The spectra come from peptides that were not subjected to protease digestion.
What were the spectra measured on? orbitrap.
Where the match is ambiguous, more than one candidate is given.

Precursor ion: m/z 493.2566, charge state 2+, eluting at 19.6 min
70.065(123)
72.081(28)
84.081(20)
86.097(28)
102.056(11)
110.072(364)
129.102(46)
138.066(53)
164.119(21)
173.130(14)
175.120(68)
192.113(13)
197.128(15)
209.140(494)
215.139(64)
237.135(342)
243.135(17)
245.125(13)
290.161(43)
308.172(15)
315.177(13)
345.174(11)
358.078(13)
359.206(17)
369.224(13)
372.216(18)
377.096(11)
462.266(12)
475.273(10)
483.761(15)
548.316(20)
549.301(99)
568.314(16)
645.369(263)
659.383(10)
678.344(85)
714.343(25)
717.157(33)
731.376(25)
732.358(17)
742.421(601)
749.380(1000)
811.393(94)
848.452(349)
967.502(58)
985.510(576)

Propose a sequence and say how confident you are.
HVAESSLSR, 99%

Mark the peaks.
72.081 (Imm-V), 86.097 (Imm-L/I), 102.056 (Imm-E), 110.072 (Imm-H), 175.120 (y1), 209.140 (a2), 237.135 (b2), 245.125 (y2-NH3), 290.161 (b3-H2O), 308.172 (b3), 462.266 (y4), 549.301 (y5), 678.344 (y6), 731.376 (y7-H2O), 732.358 (y7-NH3), 749.380 (y7), 811.393 (b8), 848.452 (y8), 985.510 (prec)

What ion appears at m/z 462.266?
m/z 462.266 = y4; the last 4 residues (SLSR), charge 1+.

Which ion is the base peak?
At m/z 749.380: y7, corresponding to the last 7 residues (AESSLSR), charge 1+.

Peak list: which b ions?
b2, b3 and b8.

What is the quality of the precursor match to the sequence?
From the calculated m/z, 493.2567, an error of -0.2 ppm follows.